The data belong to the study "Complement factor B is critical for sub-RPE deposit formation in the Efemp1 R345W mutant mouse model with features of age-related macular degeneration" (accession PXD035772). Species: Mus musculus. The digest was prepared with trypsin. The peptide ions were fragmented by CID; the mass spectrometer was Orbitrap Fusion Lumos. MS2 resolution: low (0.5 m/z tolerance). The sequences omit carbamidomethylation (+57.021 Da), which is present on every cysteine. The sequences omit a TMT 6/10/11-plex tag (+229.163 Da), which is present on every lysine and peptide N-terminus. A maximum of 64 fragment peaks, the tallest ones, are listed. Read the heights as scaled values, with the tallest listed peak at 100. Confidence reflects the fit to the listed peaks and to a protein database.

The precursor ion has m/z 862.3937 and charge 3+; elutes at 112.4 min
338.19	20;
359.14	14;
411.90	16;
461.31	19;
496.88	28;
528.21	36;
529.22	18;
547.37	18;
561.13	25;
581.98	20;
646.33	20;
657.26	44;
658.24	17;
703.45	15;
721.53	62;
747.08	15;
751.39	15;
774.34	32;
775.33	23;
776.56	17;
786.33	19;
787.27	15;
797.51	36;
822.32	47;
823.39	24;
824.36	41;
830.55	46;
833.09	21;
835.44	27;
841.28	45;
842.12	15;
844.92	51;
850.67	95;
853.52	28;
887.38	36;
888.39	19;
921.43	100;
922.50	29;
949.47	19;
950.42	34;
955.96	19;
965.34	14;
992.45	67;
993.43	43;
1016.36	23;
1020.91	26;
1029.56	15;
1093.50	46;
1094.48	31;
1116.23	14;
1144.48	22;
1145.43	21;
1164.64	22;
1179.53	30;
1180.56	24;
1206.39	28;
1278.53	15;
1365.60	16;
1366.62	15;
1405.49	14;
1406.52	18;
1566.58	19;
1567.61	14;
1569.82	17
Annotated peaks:
- 338.19: y2 +YR
- 528.21: y3 +W[Trp->Kynurenin]
- 657.26: y4 +E
- 786.33: y5 +E
- 887.38: y6 +T
- 1016.36: y7 +E
- 1144.48: y8 +Q
- 646.33: y9^2+ +M[Oxidation]
- 1405.49: y10 +N
- 703.45: y10^2+
- 747.08: y11^2+ +S
- 797.51: y12^2+ +T
- 833.09: y13^2+ +A
- 751.39: b4
- 822.32: b5 +A
- 921.43: b6 +V
- 461.31: b6^2+
- 992.45: b7 +A
- 496.88: b7^2+
- 1093.50: b8 +T
- 547.37: b8^2+
- 721.53: b11^2+ +SNM[Oxidation]
- 1569.82: b12 +Q
- 965.34: b15^2+ +ETE
- 1029.56: b16^2+ +E
- 1206.39: b18^2+ +W[Trp->Kynurenin]Y
- 581.98: b9-18^2+
- 955.96: b15-18^2+
- 658.24: y4 isotope
- 823.39: b5 isotope
- 888.39: y6 isotope
- 922.50: b6 isotope
- 993.43: b7 isotope
- 1094.48: b8 isotope
Peptide matches: {"TQYEAVATSNM[Oxidation]QETEEW[Trp->Kynurenin]YR": 0.90}
PTMs: oxidation on M11 and oxidation to kynurenine on W17
Precursor mass error: +0.1 ppm
Explained intensity: 56%
Bond coverage: 15 of 18
Protein: Glial fibrillary acidic protein (Gfap, P03995)
Location: 237-255
Organism: Mus musculus
Neutral mass: 2584.159 Da
Residues whose order the peaks leave open: T1-E4